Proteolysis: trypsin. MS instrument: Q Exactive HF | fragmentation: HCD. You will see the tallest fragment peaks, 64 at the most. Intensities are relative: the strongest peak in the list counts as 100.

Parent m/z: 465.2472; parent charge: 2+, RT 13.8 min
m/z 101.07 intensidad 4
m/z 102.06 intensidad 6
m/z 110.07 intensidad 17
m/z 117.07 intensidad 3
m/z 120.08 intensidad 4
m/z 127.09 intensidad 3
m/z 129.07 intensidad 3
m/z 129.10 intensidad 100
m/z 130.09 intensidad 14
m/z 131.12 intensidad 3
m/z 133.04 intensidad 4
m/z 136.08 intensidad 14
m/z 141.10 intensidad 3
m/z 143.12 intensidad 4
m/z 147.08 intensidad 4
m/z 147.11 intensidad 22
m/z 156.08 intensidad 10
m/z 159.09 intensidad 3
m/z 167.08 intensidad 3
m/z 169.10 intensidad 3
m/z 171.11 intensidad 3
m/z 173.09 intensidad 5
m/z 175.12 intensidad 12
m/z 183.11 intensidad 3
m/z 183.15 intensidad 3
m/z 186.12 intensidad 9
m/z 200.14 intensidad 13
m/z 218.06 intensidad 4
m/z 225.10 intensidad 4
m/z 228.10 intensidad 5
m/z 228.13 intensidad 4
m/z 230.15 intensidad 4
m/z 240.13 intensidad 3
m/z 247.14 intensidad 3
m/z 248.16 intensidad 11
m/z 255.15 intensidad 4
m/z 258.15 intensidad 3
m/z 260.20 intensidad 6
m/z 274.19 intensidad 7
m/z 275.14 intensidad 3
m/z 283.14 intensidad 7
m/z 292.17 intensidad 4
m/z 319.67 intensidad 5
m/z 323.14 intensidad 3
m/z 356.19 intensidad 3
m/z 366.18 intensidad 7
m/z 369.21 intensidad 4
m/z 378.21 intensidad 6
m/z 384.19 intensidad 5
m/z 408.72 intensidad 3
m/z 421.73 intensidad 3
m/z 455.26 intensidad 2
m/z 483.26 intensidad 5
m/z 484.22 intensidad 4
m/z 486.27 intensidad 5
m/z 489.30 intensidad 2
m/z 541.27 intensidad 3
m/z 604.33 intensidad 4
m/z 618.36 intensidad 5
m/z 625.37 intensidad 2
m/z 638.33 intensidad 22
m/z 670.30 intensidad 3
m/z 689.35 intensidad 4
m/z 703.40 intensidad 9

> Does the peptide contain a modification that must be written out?
No modification to report.

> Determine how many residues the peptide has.
Residue count: 8.

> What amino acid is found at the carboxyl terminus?
Lysine, i.e. K.

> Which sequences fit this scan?
- SSHTAWLK (near certain)

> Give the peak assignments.
110.07 (imm(H)) | 129.10 (y1-H2O) | 130.09 (y1-NH3) | 147.08 (a2) | 147.11 (y1) | 159.09 (imm(W)) | 260.20 (y2) | 369.21 (y6-H2O²⁺) | 378.21 (y6²⁺) | 421.73 (y7²⁺) | 484.22 (b5) | 618.36 (y5) | 670.30 (b6)

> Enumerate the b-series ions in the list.
b5 and b6.